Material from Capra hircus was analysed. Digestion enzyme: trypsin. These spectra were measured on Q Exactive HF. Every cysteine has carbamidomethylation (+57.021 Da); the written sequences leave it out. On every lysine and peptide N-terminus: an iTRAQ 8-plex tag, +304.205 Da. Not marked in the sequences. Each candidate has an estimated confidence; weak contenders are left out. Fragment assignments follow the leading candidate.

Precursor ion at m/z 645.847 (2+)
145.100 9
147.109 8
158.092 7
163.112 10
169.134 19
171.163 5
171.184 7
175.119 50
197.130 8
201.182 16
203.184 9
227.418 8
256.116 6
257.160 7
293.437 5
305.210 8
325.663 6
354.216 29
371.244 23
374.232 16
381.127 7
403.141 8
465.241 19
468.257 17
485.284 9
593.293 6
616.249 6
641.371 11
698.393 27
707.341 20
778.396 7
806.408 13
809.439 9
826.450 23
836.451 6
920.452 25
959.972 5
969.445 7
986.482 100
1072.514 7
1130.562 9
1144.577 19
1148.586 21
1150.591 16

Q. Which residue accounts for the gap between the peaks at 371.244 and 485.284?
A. Gap: 114.040 | Match: asparagine (N) | Residue mass: 114.043

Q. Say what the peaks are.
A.
y1 +R 175.119
y3 +PV 371.244
y4 +N 485.284
y6 +GV 641.371
y7 +G 698.393
y8 +Q 826.450
b1 +C 465.241
b2 +Q 593.293
b4 +GG 707.341
b5 +V 806.408
b6 +N 920.452
y1-NH3 158.092
y2-NH3 257.160
y3-NH3 354.216
y4-NH3 468.257
cleaved tag 305.210

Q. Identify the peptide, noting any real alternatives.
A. CQGGVNPVR
P(correct): 99%
Also possible: nothing close

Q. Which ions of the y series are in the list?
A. y1, y3, y4, y6, y7 and y8.